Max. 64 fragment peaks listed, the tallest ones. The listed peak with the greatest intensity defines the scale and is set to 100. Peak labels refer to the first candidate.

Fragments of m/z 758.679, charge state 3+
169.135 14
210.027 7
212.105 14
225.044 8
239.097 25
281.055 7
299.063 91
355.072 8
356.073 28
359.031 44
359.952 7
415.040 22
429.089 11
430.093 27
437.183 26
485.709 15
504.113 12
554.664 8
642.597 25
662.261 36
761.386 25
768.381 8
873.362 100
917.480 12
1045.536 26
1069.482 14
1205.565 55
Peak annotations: internal PN = 212.105, b7(2+) = 437.183, b8(2+) = 485.709, b5 = 662.261, y6 = 761.386, b7 = 873.362, y8 = 917.480, y10 = 1045.536, b9 = 1069.482, y11 = 1205.565
Putative peptide: TRDEC[Carbamidomethyl]PNPVC[Carbamidomethyl]GAGVFMAQHK
Chance of being right: 0.90
Other candidates: none
Mods: carbamidomethylation on C5 and carbamidomethylation on C10
Molecular formula: C94H148N30O30S3
Theoretical neutral mass: 2273.0140 Da
Share of listed intensity explained: 48%
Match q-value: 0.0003
Precursor neutral mass: 2273.015 Da
Residues whose order the peaks leave open: T1-C5, P6-N7, G11-A12, G13-V14, F15-K20

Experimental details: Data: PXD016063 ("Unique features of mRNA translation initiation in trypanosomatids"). The study covers Leishmania tarentolae and Trypanosoma cruzi strain CL Brener. The study determines the cryo-EM structure of the 43S pre-initiation complex from Trypanosoma cruzi and compares features with mammals. Mass spectrometry identified the protein composition of purified initiation complexes, including a kinetoplastid-specific DDX60-like helicase. Enzyme used for proteolysis: trypsin. What were the spectra measured on? Q Exactive.